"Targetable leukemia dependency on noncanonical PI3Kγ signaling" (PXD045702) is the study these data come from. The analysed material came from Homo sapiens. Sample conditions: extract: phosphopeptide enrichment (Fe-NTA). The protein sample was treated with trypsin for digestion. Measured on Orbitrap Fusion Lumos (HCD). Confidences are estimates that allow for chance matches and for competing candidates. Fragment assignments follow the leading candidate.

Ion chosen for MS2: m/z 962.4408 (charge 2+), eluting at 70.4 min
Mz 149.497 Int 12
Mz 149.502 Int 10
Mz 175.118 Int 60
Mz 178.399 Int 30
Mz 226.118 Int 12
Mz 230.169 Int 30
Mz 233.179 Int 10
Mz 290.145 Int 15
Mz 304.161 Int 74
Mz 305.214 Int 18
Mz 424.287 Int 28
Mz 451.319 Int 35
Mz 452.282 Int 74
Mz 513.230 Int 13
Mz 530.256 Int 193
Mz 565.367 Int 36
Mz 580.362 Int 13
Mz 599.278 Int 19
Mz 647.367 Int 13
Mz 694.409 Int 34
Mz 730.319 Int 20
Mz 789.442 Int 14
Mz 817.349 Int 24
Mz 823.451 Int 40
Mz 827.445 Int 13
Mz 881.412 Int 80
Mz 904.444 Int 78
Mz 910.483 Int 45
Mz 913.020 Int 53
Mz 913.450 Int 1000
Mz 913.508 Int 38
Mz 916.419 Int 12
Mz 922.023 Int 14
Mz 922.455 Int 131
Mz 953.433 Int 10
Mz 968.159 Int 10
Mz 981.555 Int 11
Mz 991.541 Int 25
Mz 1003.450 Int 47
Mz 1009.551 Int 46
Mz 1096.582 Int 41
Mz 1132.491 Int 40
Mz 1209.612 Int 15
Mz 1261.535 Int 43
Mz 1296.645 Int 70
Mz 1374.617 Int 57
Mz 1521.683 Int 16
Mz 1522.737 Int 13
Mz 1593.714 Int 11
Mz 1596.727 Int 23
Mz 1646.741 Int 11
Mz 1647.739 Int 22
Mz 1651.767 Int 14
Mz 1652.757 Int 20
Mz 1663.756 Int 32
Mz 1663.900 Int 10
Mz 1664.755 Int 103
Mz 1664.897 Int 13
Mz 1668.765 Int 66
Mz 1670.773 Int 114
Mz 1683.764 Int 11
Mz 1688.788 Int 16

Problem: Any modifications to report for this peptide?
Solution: Yes, the following: a TMTpro tag on the N-terminus and phosphorylation on S9.

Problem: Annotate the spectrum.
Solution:
m/z 175.12: y1
m/z 304.16: y2
m/z 530.26: y4
m/z 452.28: b1
m/z 565.37: b2
m/z 694.41: b3
m/z 823.45: b4
m/z 910.48: b5
m/z 1009.55: b6
m/z 1096.58: b7
m/z 513.23: y4-NH3
m/z 599.28: y5-H3PO4
m/z 730.32: y6-H3PO4
m/z 817.35: y7-H3PO4
m/z 916.42: y8-H3PO4
m/z 1003.45: y9-H3PO4
m/z 1132.49: y10-H3PO4
m/z 1261.54: y11-H3PO4
m/z 1374.62: y12-H3PO4
m/z 991.54: b6-H2O
m/z 1209.61: b8-H2O
m/z 1296.65: b9-H3PO4
m/z 1522.74: b11-H3PO4
m/z 424.29: a1
m/z 981.56: a6
m/z 913.45: parent-H3PO4^2+
m/z 953.43: parent-H2O^2+
m/z 305.21: cleaved tag

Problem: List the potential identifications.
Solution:
1. [TMTpro]-FLEESVSMS[Phospho]PEER - 99%

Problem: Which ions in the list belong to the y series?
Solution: y1, y2 and y4.